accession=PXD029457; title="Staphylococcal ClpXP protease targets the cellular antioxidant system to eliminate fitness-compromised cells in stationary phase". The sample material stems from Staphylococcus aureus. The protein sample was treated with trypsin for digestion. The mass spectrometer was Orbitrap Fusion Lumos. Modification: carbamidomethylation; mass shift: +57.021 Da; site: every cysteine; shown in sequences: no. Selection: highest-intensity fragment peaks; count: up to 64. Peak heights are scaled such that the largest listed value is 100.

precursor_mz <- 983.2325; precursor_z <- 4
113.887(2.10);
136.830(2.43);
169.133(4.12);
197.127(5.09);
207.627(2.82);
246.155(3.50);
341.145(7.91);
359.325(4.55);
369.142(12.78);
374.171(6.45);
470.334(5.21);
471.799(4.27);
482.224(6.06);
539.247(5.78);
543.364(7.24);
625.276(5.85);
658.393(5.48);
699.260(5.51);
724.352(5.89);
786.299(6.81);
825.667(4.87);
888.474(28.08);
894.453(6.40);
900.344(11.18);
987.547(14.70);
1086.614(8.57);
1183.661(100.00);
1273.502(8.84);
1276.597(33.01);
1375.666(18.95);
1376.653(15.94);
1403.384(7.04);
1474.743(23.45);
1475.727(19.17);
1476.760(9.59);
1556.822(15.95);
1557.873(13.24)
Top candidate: GN(-17.03)DVLGILCHVDVVPAGDGWDSNPFEPVVTEDAIIAR
Certainty: 35%
Alternatives: n/a
Precursor neutral mass: 3928.901 Da
Marked peaks:
113.887(2.10) "?";
136.830(2.43) "?";
169.133(4.12) "internal-VP-CO";
197.127(5.09) "internal-VP";
207.627(2.82) "?";
246.155(3.50) "y2";
341.145(7.91) "a4";
359.325(4.55) "?";
369.142(12.78) "b4";
374.171(6.45) "internal-PFE";
470.334(5.21) "?";
471.799(4.27) "?";
482.224(6.06) "b5";
539.247(5.78) "b6";
543.364(7.24) "y5";
625.276(5.85) "?";
658.393(5.48) "y6";
699.260(5.51) "?";
724.352(5.89) "?";
786.299(6.81) "?";
825.667(4.87) "?";
888.474(28.08) "y8";
894.453(6.40) "?";
900.344(11.18) "?";
987.547(14.70) "y9";
1086.614(8.57) "y10";
1183.661(100.00) "y11";
1273.502(8.84) "?";
1276.597(33.01) "b12";
1375.666(18.95) "b13";
1376.653(15.94) "y26-NH3^2+";
1403.384(7.04) "?";
1474.743(23.45) "b14";
1475.727(19.17) "?";
1476.760(9.59) "?";
1556.822(15.95) "y14";
1557.873(13.24) "?"